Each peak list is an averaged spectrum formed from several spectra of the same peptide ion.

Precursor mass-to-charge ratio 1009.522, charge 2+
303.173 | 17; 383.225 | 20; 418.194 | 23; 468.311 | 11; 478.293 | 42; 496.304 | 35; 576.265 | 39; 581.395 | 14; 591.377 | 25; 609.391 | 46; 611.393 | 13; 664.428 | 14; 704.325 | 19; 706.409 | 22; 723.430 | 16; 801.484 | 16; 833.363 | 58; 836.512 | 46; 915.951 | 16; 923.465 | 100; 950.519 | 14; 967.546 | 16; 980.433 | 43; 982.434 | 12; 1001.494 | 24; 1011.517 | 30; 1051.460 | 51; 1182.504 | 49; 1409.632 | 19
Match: TAPLLLNLMAFEQSADQR (0.99)
Modifications: none; Explained intensity: 87%; Residues whose order the peaks leave open: T1-A2, P3-L4, S14-A15, Q17-R18
Peak labels: 303.17: y2, 383.23: b4, 418.19: y3, 468.31: a5, 478.29: b5-H2O, 496.30: b5, 576.27: y5, 581.40: a6, 591.38: b6-H2O, 609.39: b6, 664.43: PLLLNL internal, 704.33: y6, 706.41: b7-NH3, 723.43: b7, 833.36: y7, 836.51: b8, 923.47: y16^2, 950.52: b9-NH3, 967.55: b9, 980.43: y8, 1051.46: y9, 1182.50: y10, 1409.63: y12

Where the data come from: Taxonomy: Zea mays. Ion dissociation was performed by CID.